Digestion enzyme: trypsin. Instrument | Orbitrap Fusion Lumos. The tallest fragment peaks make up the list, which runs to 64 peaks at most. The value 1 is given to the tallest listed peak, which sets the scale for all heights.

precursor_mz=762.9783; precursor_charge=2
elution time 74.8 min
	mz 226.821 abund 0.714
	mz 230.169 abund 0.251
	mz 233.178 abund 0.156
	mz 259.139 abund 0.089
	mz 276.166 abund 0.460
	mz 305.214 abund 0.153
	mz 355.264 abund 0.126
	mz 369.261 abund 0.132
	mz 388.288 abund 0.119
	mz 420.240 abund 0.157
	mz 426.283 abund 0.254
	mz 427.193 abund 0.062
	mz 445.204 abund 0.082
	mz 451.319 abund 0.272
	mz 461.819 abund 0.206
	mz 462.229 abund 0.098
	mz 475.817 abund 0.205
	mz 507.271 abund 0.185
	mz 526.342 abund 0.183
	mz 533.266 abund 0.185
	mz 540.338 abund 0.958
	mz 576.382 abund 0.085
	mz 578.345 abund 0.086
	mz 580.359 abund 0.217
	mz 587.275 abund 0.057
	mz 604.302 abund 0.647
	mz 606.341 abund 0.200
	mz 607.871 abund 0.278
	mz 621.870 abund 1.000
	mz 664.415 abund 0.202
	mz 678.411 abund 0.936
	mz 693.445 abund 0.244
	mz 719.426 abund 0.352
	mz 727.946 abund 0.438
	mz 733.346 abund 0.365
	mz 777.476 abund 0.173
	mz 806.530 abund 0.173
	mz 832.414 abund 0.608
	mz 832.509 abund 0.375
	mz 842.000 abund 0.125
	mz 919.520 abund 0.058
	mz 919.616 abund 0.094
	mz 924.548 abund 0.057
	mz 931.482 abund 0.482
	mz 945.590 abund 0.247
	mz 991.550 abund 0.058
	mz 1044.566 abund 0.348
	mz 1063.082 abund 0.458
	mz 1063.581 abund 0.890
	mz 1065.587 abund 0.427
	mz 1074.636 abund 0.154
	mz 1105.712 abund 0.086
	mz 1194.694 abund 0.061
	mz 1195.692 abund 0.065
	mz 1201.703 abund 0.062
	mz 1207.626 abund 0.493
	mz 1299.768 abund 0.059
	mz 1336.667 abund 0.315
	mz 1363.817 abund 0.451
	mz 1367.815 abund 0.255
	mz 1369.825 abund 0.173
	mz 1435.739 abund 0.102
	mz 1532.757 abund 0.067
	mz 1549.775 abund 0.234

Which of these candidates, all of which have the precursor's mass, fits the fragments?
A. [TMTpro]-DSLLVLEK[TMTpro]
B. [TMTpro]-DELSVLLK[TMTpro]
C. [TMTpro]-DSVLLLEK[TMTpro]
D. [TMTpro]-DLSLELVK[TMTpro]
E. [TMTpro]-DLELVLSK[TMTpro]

Which one? C, [TMTpro]-DSVLLLEK[TMTpro]. The b and y ion matches total 9 for A, 4 for B, 13 for C, 4 for D and 4 for E.

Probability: 99%
Peak identities:
| m/z | ion |
|---|---|
| 451.32 | y1 |
| 580.36 | y2 |
| 693.45 | y3 |
| 806.53 | y4 |
| 919.62 | y5 |
| 1105.71 | y7 |
| 420.24 | b1 |
| 507.27 | b2 |
| 606.34 | b3 |
| 719.43 | b4 |
| 832.51 | b5 |
| 945.59 | b6 |
| 1074.64 | b7 |
| 578.35 | a3 |
| 305.21 | tag ion |
Apparently also in the isolation window: [TMTpro]-K[TMTpro]NVEYLVVEAAGETR/3 at m/z 762.77, with y2 276.17, y4 462.23, y5 533.27, y6 604.30, y7 733.35, y8 832.41, y9 931.48, y10 1044.57, y11 1207.63, y12 1336.67, y13 1435.74, y14 1549.78